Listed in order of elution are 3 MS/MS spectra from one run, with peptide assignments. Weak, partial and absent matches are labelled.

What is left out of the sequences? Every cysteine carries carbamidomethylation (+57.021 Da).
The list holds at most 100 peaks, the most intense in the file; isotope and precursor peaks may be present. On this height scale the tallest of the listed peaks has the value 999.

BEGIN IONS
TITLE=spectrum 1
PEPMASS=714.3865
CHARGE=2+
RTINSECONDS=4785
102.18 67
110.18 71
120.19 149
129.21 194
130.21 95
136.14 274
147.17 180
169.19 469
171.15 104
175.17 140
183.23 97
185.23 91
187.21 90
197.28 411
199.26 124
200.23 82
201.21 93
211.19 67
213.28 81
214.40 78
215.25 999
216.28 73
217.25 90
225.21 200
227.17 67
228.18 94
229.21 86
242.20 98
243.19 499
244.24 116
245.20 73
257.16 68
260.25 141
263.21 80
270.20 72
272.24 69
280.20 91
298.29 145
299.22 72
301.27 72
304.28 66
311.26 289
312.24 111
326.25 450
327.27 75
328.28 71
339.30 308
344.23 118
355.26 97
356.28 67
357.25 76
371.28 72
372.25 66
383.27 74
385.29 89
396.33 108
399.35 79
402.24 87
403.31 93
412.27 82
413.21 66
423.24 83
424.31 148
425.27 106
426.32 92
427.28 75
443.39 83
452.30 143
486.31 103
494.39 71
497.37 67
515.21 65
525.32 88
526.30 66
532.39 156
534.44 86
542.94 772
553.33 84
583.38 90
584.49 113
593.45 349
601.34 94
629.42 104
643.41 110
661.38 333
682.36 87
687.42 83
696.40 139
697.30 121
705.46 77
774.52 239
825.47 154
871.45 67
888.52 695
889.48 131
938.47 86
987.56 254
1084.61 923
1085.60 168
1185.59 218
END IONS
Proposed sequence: EITPVNIEEE(+14.02)LK
ID confidence: 70%
Alternatives: EITPVNIEE(+14.02)ELK (20%)
Localization is not certain.
Neutral mass: 1426.758 Da
Assignments for the leading candidate: 102.18 a1, 129.21 y1-H2O, 147.17 y1, 215.25 a2, 225.21 b2-H2O, 242.20 y2-H2O, 243.19 b2, 260.25 y2, 326.25 b3-H2O, 344.23 b3, 385.29 y3-H2O, 403.31 y3, 423.24 b4-H2O, 494.39 y8 2+, 532.39 y4, 542.94 y9 2+, 593.45 y10 2+, 643.41 y5-H2O, 661.38 y5, 705.46 precursor-H2O 2+, 774.52 y6, 871.45 y7-NH3, 888.52 y7, 889.48 y7 isotope, 987.56 y8, 1084.61 y9, 1085.60 y9 isotope, 1185.59 y10

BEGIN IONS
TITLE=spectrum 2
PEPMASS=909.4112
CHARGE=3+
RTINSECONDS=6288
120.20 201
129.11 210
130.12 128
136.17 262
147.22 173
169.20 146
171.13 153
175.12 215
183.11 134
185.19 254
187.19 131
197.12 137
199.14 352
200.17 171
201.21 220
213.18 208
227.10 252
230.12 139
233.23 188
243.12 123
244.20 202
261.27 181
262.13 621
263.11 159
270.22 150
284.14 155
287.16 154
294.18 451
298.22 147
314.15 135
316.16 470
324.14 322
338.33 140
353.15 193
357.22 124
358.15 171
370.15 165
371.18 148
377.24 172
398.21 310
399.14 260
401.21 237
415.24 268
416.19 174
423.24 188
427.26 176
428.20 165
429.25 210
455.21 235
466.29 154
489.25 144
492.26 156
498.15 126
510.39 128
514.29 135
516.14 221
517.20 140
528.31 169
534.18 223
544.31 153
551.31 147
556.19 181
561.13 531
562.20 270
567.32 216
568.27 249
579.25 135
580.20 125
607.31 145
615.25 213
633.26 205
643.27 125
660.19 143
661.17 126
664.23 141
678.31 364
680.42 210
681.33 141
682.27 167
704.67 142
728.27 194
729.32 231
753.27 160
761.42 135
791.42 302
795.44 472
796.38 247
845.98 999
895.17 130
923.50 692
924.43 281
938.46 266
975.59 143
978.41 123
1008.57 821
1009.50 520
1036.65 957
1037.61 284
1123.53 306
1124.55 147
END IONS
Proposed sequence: EGDNYVVLSDILGDE(+14.02)DHLGDM(+15.99)DFK
ID confidence: 65%
Alternatives: EGDNYVVLSDILGD(+14.02)EDHLGDM(+15.99)DFK (10%); EGDNYVVLSDILGDED(+14.02)HLGDM(+15.99)DFK (10%); other (15%)
Localization is not certain.
Neutral mass: 2725.212 Da
Assignments for the leading candidate: 120.20 imm. F, 129.11 y1-H2O, 136.17 imm. Y, 147.22 y1, 187.19 b2, 284.14 b3-H2O, 294.18 y2, 398.21 b4-H2O, 556.19 y4, 561.13 b5-H2O, 579.25 b5, 660.19 b6-H2O or b12 2+, 678.31 b6, 728.27 y6, 761.42 y13 2+, 975.59 y17 2+, 978.41 y8

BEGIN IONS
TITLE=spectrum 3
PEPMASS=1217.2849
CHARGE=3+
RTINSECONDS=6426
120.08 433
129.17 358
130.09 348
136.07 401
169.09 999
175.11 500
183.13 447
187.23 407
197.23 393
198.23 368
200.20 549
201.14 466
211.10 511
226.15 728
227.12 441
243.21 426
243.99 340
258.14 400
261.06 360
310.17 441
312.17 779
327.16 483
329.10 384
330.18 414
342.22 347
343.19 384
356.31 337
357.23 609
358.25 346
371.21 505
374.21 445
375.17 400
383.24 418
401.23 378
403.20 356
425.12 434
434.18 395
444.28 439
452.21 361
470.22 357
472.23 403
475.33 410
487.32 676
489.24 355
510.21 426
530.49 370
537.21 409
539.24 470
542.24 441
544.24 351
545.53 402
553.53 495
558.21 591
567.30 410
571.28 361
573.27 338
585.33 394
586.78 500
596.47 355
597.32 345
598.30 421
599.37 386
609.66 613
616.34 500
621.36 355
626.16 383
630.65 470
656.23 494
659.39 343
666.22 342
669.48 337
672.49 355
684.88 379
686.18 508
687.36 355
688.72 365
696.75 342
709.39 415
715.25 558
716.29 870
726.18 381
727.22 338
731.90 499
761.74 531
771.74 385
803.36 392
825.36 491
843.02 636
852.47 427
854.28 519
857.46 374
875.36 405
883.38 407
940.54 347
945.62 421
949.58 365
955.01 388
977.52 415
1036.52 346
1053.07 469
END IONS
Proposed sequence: RPEMTYAQLTSLAAFAPALEDEQAAEQVEIQVK isolated at M+2
ID confidence: 90%
Alternatives: none
Calculated monoisotopic mass: 3646.8189 Da
Matched intensity: 10%
Neutral mass: 3648.833 Da (M+2 peak)
Assignments: 120.08 imm. F, 136.07 imm. Y, 226.15 a2, 374.21 y3, 383.24 b3, 487.32 y4, 616.34 y5, 715.25 y6

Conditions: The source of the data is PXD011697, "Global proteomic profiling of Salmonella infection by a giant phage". The material is from Salmonella phage SPN3US. Sample details: material: cells; medium: M9CA medium with glucose. The proteins were cleaved with trypsin. For these measurements the instrument was Orbitrap Fusion Lumos. Fragments were measured at unit resolution, so match them within 0.5 m/z.